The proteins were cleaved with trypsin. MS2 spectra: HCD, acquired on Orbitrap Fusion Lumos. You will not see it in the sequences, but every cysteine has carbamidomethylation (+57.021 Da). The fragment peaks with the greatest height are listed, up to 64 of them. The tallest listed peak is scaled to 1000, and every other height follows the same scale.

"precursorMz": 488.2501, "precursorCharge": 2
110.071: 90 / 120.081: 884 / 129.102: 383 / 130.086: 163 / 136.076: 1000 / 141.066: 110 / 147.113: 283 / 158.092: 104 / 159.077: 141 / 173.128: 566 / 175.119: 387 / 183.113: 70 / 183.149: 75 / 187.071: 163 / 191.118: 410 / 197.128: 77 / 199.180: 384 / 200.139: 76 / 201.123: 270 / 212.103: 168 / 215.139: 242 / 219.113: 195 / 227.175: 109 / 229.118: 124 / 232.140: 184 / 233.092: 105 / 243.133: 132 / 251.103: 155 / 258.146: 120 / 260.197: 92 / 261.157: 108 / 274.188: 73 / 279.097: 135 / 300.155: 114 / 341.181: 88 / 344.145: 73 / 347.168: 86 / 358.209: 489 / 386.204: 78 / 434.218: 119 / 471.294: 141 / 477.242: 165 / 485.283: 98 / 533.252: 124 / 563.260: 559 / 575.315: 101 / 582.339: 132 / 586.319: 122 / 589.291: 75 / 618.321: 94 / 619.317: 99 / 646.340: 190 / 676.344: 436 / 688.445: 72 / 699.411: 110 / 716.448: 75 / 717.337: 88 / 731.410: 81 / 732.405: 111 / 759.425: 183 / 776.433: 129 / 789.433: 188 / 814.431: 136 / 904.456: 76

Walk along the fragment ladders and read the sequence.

The 2+ precursor ion, m/z 488.2501, has neutral mass 974.486 Da.

In the y series, reading runs from the C-terminus and begins at water plus a proton (19.018):
y1 175.119: +156.101 = R
y3 434.218: +259.099 = maybe C(+57.02) + V, or M + Q; order not shown
y4 563.260: +129.042 = E
y5 676.344: +113.084 = L/I
y6 789.433: +113.089 = L/I
y7 904.456: +115.023 = D
MH+ minus the last y ion: 71.04 = A

From a start of one proton (1.007), the b ions read from the N-terminal end:
b(n) 187.071: +186.064 = maybe W, or A + D, or E + G; order not shown
b(n) 300.155: +113.084 = L/I

So far the sequence reads ADLLE{259.099}R, with masses in place of the unread parts. Mass does not tell L from I, so L stands for either.

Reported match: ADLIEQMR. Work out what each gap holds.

The gap of 259.099 is QM, calculated 259.099.
Whole peptide: calculated 974.486 Da, measured 974.486.

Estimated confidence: confident
Identified fragments: [(175.12, "y1"), (434.22, "y3"), (563.26, "y4"), (676.34, "y5"), (789.43, "y6"), (904.46, "y7"), (187.07, "b2"), (300.16, "b3"), (158.09, "y1-17"), (159.08, "a2")]